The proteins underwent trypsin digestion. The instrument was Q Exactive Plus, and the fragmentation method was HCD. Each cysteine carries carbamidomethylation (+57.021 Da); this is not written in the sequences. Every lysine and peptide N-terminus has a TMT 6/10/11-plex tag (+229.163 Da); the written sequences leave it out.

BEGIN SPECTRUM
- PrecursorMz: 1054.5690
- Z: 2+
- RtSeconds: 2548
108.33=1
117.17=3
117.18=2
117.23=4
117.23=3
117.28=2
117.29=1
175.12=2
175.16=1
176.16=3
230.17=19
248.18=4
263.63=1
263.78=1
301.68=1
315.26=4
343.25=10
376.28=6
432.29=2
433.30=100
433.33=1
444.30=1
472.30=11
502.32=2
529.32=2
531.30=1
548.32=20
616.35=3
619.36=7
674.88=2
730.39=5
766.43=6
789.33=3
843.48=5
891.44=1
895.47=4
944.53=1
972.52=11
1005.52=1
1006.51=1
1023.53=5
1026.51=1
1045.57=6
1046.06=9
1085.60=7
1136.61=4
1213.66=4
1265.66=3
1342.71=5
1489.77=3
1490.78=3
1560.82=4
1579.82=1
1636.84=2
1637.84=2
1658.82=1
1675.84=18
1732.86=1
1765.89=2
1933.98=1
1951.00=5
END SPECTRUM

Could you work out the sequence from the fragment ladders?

Precursor m/z 1054.5690 at 2+ works out to 2107.123 Da neutral mass.

y-ion ladder, read starting at the C-terminus, from H2O plus a proton (19.018):
y1 376.28: +357.26 = K(+229.16)
y2 433.30: +57.02 = G
y3 548.32: +115.02 = a mass that would fit D
y4 619.36: +71.04 = A
y5 766.43: +147.07 = F
y6 895.47: +129.04 = E
y7 1023.53: +128.06 = Q
y8 1136.61: +113.08 = L/I
y9 1265.66: +129.05 = E
y? 1579.82: +314.16 = an unassigned stretch
y? 1636.84: +57.02 = G
y? 1765.89: +129.05 = E
Going from the last y ion to the whole peptide (MH+): 342.24 = L/I with the terminal +229.16

b ladder as read from the N-terminus, with a proton (1.007) as the base:
b1 343.25: +342.24 = L/I with the terminal +229.16
b2 472.30: +129.05 = E
b3 529.32: +57.02 = G
b4 616.35: +87.03 = S
b5 730.39: +114.04 = N
b6 843.48: +113.09 = L/I
b7 972.52: +129.04 = E
b8 1085.60: +113.08 = L/I
b9 1213.66: +128.06 = Q
b10 1342.71: +129.05 = E
b11 1489.77: +147.06 = F
b12 1560.82: +71.05 = A
b13 1675.84: +115.02 = a mass that would fit D
b14 1732.86: +57.02 = G
From: last b ion; to: whole peptide (MH+ - H2O); difference: 357.26 = K(+229.16)

Result: LEGSNLELQEFA<115.02>GK, incomplete where a mass is shown. I and L are not distinguished.

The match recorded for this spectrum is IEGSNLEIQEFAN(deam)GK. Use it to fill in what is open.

The gap of 115.02 is N(deam), calculated 115.027.
Calculated mass 2107.120 Da; observed 2107.123 Da.

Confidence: 0.99
Peak assignments: y1+ +K = 376.28, y2+ +G = 433.30, y3+ +N(deam) = 548.32, y4+ +A = 619.36, y5+ +F = 766.43, y6+ +E = 895.47, y7+ +Q = 1023.53, y8+ +I = 1136.61, y9+ +E = 1265.66, y12+ +SNL = 1579.82, y13+ +G = 1636.84, y14+ +E = 1765.89, b1+ +I = 343.25, b2+ +E = 472.30, b3+ +G = 529.32, b4+ +S = 616.35, b5+ +N = 730.39, b6+ +L = 843.48, b7+ +E = 972.52, b8+ +I = 1085.60, b9+ +Q = 1213.66, b10+ +E = 1342.71, b11+ +F = 1489.77, b12+ +A = 1560.82, b13+ +N(deam) = 1675.84, b14+ +G = 1732.86, y3-NH3+ = 531.30, y7-H2O+ = 1005.52, y7-NH3+ = 1006.51, b13-NH3+ = 1658.82, a1+ = 315.26, a2+ = 444.30, a7+ = 944.53, precursor-H2O++ = 1045.57, precursor-NH3++ = 1046.06, whole tag = 230.17, b11+ 13C = 1490.78, y13+ 13C = 1637.84